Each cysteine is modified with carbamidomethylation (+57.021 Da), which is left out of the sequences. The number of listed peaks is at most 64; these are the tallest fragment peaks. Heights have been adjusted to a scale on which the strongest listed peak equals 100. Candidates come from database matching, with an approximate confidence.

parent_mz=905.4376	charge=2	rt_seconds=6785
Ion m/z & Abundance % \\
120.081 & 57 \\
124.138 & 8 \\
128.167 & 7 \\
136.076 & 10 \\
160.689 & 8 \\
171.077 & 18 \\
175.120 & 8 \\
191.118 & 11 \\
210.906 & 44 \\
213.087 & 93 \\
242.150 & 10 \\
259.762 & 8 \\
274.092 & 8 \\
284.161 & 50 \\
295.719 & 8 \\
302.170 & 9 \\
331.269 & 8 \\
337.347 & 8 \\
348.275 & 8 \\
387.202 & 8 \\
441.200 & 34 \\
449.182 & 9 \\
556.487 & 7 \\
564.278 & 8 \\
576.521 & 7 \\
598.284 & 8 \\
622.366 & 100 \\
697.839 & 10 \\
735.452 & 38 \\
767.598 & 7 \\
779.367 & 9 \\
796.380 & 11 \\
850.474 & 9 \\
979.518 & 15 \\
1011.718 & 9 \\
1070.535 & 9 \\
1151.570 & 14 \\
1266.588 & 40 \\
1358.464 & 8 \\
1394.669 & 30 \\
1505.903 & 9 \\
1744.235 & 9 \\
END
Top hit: FAPDIDGDEDLPGPPVR (confidence 99%)
Modifications: none; Mass error: +1.4 ppm; Explained intensity: 43%; Backbone bonds with an ion: 8 of 16; Source protein: Ubiquitin-like modifier-activating enzyme 6 (UBA6, A0AVT1); Location: 1028-1044; Protein's organism: Homo sapiens; Precursor neutral mass: 1808.861 Da; Cleavage: one end was not made by the enzyme
Identified fragments:
| m/z | ion |
|---|---|
| 175.12 | y1 +R |
| 622.37 | y6 |
| 735.45 | y7 +L |
| 850.47 | y8 +D |
| 979.52 | y9 +E |
| 1151.57 | y11 +GD |
| 1266.59 | y12 +D |
| 796.38 | y15(2+) +PDI |
| 191.12 | a2 |
| 441.20 | internal PDID |
| 120.08 | immonium F |

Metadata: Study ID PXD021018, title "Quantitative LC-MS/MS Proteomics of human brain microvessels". Sample species: Homo sapiens. Sample conditions: material: brain microvessels; extract: tryptic peptides (FASP). Digested with trypsin. Fragmentation: HCD; instrument: Q Exactive HF.